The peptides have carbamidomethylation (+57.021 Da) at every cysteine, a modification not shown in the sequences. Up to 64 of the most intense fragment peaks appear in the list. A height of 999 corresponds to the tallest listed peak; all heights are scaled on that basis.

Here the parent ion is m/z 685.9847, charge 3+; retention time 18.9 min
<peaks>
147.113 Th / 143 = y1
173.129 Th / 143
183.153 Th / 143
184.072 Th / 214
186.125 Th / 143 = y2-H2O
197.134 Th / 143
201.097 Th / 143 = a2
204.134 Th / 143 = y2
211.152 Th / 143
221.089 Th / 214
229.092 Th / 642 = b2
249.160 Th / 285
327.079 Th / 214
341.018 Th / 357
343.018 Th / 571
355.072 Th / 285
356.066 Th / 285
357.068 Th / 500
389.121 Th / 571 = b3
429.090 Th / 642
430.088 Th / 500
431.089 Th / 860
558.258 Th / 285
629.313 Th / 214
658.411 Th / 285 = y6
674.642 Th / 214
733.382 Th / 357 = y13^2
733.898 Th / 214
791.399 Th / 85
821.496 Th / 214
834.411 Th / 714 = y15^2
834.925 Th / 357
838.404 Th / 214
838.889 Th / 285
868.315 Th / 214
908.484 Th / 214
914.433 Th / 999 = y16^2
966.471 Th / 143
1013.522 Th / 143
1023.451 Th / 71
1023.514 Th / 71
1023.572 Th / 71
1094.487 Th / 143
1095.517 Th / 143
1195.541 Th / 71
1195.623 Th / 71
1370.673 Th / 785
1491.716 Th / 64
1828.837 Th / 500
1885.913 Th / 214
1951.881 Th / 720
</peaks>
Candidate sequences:
  NNCSDGTRQDSYDLILGK (confidence 0.90)
Formula: C83H134N26O33S
Error: -0.2 ppm
Share of listed intensity explained: 27%
Cleavages seen: 6 of 17
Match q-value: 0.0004

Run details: Sample conditions: organism: Schwanniomyces etchellsii; strain: CECT 11406; material: yeast cells. Proteins were proteolysed with trypsin. The mass spectrometer used for acquisition was TripleTOF 6600+.